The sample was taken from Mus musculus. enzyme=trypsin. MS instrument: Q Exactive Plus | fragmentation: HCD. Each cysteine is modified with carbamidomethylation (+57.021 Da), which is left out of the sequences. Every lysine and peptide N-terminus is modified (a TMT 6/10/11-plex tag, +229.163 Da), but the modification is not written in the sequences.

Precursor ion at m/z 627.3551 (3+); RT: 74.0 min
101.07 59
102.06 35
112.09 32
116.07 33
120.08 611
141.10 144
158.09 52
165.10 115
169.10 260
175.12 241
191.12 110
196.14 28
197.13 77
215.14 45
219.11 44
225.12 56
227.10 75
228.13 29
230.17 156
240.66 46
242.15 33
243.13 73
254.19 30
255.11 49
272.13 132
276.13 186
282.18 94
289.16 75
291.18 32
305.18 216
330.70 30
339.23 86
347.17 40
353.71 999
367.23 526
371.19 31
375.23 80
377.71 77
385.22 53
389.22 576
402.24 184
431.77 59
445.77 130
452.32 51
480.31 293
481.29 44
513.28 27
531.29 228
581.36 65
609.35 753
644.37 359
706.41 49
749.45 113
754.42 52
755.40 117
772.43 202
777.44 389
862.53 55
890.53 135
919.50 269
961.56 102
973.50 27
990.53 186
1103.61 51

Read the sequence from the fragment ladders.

Precursor m/z 627.3551, charge 3+, neutral mass 1879.043 Da.

y-ion series, C-terminus onward, starting at 19.018 (water plus a proton):
y1 175.12: +156.10 = R
y2 289.16: +114.04 = N
y3 402.24: +113.08 = L/I
y4 531.29: +129.05 = E
y5 644.37: +113.08 = L/I
y6 772.43: +128.06 = Q
y7 919.50: +147.07 = F
y8 990.53: +71.03 = A
y9 1103.61: +113.08 = L/I
Interval from the last y ion to the full peptide (MH+): 776.44 = unidentified residues

b ladder, read from the N-terminal end, beginning with a proton (1.007):
b1 367.23: +366.22 = H with the terminal +229.16
b2 480.31: +113.08 = L/I
b3 609.35: +129.04 = E
b4 706.41: +97.06 = P
b5 777.44: +71.03 = A
b6 890.53: +113.09 = L/I
b7 961.56: +71.03 = A

HLEPALAFQLELNR, calculated mass 1879.052 Da, is the peptide that was matched. The masses do not tell L from I, so that choice is not read from the ladders.

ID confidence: high, 99%
Fragment assignments: 101.07 -> Imm-Q, 102.06 -> Imm-E, 112.09 -> Imm-R-NH3, 120.08 -> Imm-F, 141.10 -> internal-PA-CO, 158.09 -> y1-NH3, 169.10 -> internal-PA, 175.12 -> y1, 191.12 -> internal-AF-CO, 215.14 -> internal-LE-CO, 219.11 -> internal-AF, 225.12 -> internal-LE-H2O, 227.10 -> internal-EP, 228.13 -> internal-LN, 230.17 -> intact tag, 240.66 -> b2++, 242.15 -> internal-QL, 243.13 -> internal-LE, 272.13 -> y2-NH3, 276.13 -> internal-FQ, 282.18 -> internal-PAL, 289.16 -> y2, 305.18 -> b3++, 339.23 -> a1, 347.17 -> internal-AFQ, 353.71 -> b4++, 367.23 -> b1, 371.19 -> internal-QLE, 377.71 -> y6-H2O++, 385.22 -> y3-NH3, 389.22 -> b5++, 402.24 -> y3, 445.77 -> b6++, 452.32 -> a2, 480.31 -> b2, 481.29 -> b7++, 513.28 -> y4-H2O, 531.29 -> y4, 581.36 -> a3, 609.35 -> b3, 644.37 -> y5, 706.41 -> b4, 749.45 -> a5, 754.42 -> y6-H2O, 755.40 -> y6-NH3, 772.43 -> y6, 777.44 -> b5, 862.53 -> a6, 890.53 -> b6, 919.50 -> y7, 961.56 -> b7, 973.50 -> y8-NH3, 990.53 -> y8, 1103.61 -> y9